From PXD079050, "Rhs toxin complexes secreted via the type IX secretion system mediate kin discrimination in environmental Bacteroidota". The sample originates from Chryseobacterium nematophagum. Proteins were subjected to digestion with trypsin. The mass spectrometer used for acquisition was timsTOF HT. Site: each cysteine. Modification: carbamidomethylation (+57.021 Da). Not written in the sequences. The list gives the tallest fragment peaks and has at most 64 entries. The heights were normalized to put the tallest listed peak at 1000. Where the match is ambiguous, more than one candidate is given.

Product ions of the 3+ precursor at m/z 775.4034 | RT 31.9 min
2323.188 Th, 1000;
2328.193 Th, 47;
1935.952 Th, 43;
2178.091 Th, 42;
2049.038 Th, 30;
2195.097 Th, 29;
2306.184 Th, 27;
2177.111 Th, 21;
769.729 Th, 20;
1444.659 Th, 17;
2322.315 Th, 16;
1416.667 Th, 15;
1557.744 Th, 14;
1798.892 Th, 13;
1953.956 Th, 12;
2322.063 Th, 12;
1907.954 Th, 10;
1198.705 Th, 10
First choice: no reliable match